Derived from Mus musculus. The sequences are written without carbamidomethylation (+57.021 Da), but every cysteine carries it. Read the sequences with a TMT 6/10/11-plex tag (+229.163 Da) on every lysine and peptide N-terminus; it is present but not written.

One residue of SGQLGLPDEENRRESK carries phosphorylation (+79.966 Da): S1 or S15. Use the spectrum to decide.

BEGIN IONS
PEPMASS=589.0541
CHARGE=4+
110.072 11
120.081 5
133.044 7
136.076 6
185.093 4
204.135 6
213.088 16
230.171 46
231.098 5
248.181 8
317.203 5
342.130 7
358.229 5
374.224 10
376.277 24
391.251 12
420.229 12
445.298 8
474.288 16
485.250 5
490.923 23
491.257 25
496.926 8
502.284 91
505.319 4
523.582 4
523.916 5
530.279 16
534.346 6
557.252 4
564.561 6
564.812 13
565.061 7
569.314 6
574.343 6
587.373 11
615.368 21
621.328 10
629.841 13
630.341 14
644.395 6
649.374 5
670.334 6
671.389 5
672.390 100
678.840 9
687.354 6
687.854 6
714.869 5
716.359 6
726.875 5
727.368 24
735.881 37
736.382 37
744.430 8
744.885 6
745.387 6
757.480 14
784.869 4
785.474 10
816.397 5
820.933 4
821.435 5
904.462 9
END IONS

The peptide is SGQLGLPDEENRRES(ph)K; the site is S15. With the modification on S15 there is a fit to b(3) at 502.284, b(4) at 615.368 and b(5) at 672.390; with it on S1 there is not.

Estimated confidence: 99%
Annotated peaks: internal PD-CO at 185.093, internal PD at 213.088, cleaved tag at 230.171, b(1) at 317.203, internal PDE at 342.130, b(2) at 374.224, y(1) at 376.277, y(2)-H3PO4 at 445.298, a(3) at 474.288, b(3) at 502.284, y(10)³⁺ at 523.582, y(10)³⁺ iso1 at 523.916, prec-H3PO4⁴⁺ at 564.561, prec-H3PO4⁴⁺ iso1 at 564.812, prec-H3PO4⁴⁺ iso2 at 565.061, y(3)-H3PO4 at 574.343, a(4) at 587.373, b(4) at 615.368, y(8)-H3PO4²⁺ at 629.841, y(8)-H3PO4²⁺ iso1 at 630.341, a(5) at 644.395, b(5) at 672.390, y(9)-H3PO4²⁺ at 687.354, y(9)-H3PO4²⁺ iso1 at 687.854, y(10)-H3PO4²⁺ at 735.881, y(10)-H3PO4²⁺ iso1 at 736.382, a(6) at 757.480, y(10)²⁺ at 784.869, b(6) at 785.474, y(12)-H3PO4²⁺ at 820.933, y(12)-H3PO4²⁺ iso1 at 821.435